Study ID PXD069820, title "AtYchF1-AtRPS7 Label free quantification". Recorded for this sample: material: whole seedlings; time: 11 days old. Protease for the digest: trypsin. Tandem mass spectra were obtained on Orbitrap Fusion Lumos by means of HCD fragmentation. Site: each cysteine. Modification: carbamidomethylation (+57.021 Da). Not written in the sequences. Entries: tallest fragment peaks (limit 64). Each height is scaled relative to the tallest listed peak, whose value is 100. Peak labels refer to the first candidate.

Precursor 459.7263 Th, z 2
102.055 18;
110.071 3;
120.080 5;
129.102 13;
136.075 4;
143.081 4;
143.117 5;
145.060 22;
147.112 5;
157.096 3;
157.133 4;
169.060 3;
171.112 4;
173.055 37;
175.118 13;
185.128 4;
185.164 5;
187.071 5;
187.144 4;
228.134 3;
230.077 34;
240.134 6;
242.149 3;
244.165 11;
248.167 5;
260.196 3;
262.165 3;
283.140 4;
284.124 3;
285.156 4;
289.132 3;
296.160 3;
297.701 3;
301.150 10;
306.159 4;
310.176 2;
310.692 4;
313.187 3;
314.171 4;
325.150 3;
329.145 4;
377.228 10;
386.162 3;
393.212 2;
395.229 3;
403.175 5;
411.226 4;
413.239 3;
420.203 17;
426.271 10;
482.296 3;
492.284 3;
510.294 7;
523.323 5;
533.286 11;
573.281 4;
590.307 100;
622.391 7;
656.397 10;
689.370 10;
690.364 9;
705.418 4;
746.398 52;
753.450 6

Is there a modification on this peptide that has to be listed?
Yes, the peptide has carbamylation on the N-terminus.

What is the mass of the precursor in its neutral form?
Multiplying (m/z − 1.00728) by 2 gives a neutral mass of 917.438 Da.

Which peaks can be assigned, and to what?
ion	m/z
y5+	590.307
y7+	746.398
b1+	173.055
b2+	230.077
a1+	145.060
immonium E	102.055
y3+	420.203
int. GV-CO	129.102
y1+	175.118
y4+	533.286
a3+	301.150
y6+	689.370
y3-NH3+	403.175
int. GL-CO	143.117
int. GLN	285.156
y5-NH3+	573.281
y2+	306.159
b3+	329.145
int. GL	171.112
int. GV	157.096
int. LN	228.134
y2-NH3+	289.132
b4+	386.162

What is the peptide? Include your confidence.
{"(+43.01)-EGVGLNMR": "very likely, 90%"}